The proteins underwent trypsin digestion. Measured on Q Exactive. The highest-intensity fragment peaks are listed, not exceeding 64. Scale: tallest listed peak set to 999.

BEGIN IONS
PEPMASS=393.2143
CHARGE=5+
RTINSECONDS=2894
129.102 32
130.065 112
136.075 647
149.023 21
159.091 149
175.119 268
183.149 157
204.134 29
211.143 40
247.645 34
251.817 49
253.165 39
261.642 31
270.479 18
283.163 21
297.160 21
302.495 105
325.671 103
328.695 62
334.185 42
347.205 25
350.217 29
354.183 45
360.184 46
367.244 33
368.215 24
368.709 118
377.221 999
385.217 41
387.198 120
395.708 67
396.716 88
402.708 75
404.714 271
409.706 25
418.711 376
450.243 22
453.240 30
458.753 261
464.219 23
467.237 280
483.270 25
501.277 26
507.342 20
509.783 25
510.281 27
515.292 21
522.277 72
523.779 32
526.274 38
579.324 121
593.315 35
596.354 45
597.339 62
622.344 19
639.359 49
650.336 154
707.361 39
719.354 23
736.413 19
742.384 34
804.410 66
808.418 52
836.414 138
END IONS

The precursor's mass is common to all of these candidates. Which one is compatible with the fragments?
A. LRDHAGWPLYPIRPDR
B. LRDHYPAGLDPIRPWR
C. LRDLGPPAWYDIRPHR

A, which is LRDHAGWPLYPIRPDR.

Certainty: 99%
What each peak is:
ion	m/z
y6(2+)	377.221
imm(Y)	136.075
b7(2+)	418.711
b8(2+)	467.237
y1	175.119
y7(2+)	458.753
PL-28 internal	183.149
b6	650.336
imm(W)	159.091
b7	836.414
PIRPD internal	579.324
y3	387.198
y6-17(2+)	368.709
b6(2+)	325.671
b4	522.277
y5(2+)	328.695
a7	808.418
y5-17	639.359
y6(3+)	251.817
b3	385.217
PL internal	211.143
b2-17	253.165
y4-17	526.274
b5	593.315
PIR internal	367.244
b9(2+)	523.779
b4(2+)	261.642
b7-18(2+)	409.706
y6-18(2+)	368.215
y7-17(2+)	450.243
y8(2+)	515.292
b5(2+)	297.160
a6	622.344
y6-17	736.413